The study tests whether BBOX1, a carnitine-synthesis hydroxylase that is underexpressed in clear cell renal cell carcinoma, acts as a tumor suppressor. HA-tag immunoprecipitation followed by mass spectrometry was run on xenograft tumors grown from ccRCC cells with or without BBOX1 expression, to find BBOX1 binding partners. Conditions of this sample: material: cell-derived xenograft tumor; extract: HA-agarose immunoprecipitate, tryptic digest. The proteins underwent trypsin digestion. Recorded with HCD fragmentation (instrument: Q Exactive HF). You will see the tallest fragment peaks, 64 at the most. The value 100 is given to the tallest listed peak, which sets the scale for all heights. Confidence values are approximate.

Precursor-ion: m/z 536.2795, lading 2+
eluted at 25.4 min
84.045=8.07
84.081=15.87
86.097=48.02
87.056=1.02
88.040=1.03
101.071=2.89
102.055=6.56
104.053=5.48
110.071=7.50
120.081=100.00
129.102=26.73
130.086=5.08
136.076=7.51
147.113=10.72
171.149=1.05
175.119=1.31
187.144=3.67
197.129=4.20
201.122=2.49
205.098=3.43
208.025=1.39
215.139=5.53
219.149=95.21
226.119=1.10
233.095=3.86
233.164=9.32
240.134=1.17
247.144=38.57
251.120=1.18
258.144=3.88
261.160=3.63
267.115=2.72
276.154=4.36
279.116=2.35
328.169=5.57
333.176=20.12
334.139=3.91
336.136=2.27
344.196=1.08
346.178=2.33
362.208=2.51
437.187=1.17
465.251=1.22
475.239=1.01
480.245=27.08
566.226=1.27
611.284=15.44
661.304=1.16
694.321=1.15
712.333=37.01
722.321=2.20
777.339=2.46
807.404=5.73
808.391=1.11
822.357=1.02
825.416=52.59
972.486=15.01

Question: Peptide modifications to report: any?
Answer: No, nothing to report.

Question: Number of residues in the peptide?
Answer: Residue count: 9.

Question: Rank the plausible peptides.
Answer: VFLTMFGEK - 99%

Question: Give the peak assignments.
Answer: 147.113 = y1 +K, 276.154 = y2 +E, 333.176 = y3 +G, 480.245 = y4 +F, 611.284 = y5 +M, 712.333 = y6 +T, 825.416 = y7 +L, 972.486 = y8 +F, 247.144 = b2 +VF, 129.102 = y1-H2O, 130.086 = y1-NH3, 258.144 = y2-H2O, 694.321 = y6-H2O, 807.404 = y7-H2O, 808.391 = y7-NH3, 219.149 = a2, 187.144 = internal LT-CO, 197.129 = internal LT-H2O, 205.098 = internal FG, 215.139 = internal LT, 233.095 = internal TM, 233.164 = internal FL-CO, 251.120 = internal MF-CO, 261.160 = internal FL, 279.116 = internal MF, 328.169 = internal LTM-H2O, 334.139 = internal FGE, 336.136 = internal MFG, 344.196 = internal FLT-H2O, 346.178 = internal LTM, 362.208 = internal FLT, 437.187 = internal TMFG, 84.045 = imm. E-H2O, 84.081 = imm. K-NH3, 86.097 = imm. L/I, 102.055 = imm. E, 104.053 = imm. M, 120.081 = imm. F

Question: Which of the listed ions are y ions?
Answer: y1, y2, y3, y4, y5, y6, y7 and y8.

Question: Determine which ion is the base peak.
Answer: m/z 120.081 represents imm. F, namely the immonium ion of phenylalanine.